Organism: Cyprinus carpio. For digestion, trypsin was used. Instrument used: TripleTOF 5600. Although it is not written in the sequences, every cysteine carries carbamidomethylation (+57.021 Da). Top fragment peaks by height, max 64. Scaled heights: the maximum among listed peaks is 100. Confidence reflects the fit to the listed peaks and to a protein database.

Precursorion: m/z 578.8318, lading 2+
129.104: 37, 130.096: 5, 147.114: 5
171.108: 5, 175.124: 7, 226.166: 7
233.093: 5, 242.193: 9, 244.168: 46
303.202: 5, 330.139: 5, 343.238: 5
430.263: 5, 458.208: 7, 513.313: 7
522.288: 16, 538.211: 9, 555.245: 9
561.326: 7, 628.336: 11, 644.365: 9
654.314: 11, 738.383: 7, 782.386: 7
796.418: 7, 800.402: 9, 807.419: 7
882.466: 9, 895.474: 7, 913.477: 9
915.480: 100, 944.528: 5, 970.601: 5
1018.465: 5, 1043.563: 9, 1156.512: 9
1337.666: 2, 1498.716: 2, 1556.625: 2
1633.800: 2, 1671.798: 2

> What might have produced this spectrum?
LKGDVDVSVPK
Confidence: very strong
Alternatives: none in contention

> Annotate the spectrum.
147.114	y1
244.168	y2
343.238	y3
430.263	y4
644.365	y6
915.480	y9
1043.563	y10
522.288	y10(2+)
513.313	b5
628.336	b6
129.104	y1-18
796.418	b8-18
895.474	b9-18

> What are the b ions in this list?
b5 and b6.